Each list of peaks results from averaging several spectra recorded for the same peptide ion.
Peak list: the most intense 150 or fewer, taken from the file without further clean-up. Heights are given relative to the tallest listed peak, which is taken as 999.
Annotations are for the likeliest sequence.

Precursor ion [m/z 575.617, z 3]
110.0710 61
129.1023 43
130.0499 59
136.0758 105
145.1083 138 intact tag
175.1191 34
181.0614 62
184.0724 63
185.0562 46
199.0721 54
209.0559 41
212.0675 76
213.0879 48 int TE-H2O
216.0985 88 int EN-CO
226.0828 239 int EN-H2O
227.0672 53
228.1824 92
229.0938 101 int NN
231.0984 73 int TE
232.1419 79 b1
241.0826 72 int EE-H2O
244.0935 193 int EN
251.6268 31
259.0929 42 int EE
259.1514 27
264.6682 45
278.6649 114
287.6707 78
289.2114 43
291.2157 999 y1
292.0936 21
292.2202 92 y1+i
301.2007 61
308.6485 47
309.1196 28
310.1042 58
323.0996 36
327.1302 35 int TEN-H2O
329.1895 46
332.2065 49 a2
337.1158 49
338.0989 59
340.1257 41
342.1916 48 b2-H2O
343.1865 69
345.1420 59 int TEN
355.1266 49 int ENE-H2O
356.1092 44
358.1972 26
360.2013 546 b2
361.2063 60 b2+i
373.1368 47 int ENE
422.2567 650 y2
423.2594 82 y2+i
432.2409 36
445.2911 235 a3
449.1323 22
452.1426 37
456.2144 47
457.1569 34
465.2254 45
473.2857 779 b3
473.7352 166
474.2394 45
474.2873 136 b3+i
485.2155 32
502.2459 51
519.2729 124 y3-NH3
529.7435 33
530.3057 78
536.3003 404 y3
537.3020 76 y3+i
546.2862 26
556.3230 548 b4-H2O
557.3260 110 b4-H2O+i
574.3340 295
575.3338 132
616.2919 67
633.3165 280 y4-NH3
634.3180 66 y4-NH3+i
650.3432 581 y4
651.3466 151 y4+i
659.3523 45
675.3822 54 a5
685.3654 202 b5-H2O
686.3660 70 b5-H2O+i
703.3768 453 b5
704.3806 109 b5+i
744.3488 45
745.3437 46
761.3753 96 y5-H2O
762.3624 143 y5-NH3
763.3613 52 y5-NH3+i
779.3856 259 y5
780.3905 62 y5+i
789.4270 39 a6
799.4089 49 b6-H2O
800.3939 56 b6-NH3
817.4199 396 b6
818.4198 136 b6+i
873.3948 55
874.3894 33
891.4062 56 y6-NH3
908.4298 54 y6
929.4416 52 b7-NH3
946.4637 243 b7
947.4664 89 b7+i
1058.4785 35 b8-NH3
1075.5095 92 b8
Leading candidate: [+144.1021]-SQLTENEENNMK[+144.1021]
Confidence in the match: confident, 99%
Modified residues: an iTRAQ 4-plex tag on the N-terminus and an iTRAQ 4-plex tag on K12
Calculated mass: 1723.8290 Da
Bond coverage: 10 of 11

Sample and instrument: The biological material was derived from Plasmodium falciparum. The spectra were recorded with HCD fragmentation.